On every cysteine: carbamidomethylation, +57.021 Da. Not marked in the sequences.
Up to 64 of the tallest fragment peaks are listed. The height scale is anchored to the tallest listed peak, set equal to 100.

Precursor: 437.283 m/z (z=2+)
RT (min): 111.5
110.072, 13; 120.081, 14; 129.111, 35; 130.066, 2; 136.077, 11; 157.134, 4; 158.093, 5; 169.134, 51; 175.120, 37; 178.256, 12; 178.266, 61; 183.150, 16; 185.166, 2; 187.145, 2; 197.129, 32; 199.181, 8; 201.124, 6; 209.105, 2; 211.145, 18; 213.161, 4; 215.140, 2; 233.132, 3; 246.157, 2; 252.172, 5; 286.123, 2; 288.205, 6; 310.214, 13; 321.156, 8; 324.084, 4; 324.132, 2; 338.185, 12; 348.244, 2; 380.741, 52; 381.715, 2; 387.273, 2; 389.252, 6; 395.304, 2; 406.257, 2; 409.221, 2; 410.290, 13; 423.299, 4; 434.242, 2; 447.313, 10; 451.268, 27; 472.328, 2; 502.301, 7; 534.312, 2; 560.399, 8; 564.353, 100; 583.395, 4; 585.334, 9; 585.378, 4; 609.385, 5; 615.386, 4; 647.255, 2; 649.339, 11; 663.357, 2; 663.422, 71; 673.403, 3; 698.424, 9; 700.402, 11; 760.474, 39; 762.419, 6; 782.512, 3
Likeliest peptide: LPVLLYR
Probability: 99%
Other contenders: none
Formula: C43H72N10O9; Calculated monoisotopic mass: 872.5484 Da; Bond coverage: 6 of 6; Protein: Hypothetical conserved protein (RHE_PE00395, Q2K134); Residues: 20-26; Neutral mass: 872.551 Da; Order taken from the database: none
Fragment annotation:
y1	175.120
y2	338.185
y3	451.268
y4	564.353
y5	663.422
y6	760.474
y6++	380.741
b2	211.145
b3	310.214
b4	423.299
y1-NH3	158.093
y2-NH3	321.156
y3-NH3	434.242
a2	183.150
a4	395.304
internal-PV-CO	169.134
internal-VL-CO	185.166
internal-PV	197.129
internal-VL	213.161
Y immonium	136.077

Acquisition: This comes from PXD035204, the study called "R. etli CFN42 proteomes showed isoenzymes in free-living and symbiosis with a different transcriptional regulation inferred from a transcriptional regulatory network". Taxon: Rhizobium etli CFN 42. Sample details: strain: CFN42; material: bacteroids from root nodules; setting: symbiosis with Phaseolus vulgaris; time: 18 days post-inoculation. The digesting enzyme was trypsin. These are HCD spectra acquired on LTQ.